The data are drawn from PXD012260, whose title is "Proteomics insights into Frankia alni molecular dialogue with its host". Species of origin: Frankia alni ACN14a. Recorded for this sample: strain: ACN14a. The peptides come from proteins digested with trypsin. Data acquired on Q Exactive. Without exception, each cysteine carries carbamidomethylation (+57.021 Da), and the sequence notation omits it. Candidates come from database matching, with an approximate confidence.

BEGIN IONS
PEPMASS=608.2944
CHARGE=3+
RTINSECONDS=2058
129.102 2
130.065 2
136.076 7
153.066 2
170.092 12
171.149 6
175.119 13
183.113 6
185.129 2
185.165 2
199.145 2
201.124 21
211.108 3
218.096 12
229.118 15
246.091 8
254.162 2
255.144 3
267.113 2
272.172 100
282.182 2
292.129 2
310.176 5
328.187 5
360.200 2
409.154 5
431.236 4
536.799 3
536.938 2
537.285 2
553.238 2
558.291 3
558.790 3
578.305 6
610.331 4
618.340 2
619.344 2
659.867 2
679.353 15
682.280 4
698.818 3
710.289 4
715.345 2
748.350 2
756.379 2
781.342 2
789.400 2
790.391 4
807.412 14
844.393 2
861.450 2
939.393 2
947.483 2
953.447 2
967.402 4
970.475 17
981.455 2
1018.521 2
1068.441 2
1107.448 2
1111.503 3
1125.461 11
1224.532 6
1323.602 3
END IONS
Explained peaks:
y1 +R 175.119
y2 +P 272.172
y7 844.393
y8 +H 981.455
y13^2 698.818
y14^2 +V 748.350
b2 +EV 229.118
b3 +V 328.187
y2-H2O 254.162
y2-NH3 255.144
b2-H2O 211.108
b3-H2O 310.176
a2 201.124
internal VV-CO 171.149
internal VV 199.145
Call: EVVVGTGAEHEWAADPR (confident)
Chemical formula: C79H119N23O27; Precursor mass error: -1.8 ppm; Explained intensity: 46%; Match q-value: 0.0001; Protein match: ABC transporter ATP-binding subunit (FRAAL6277, Q0RCC6); Protein positions: 87-103; Taxon: Frankia alni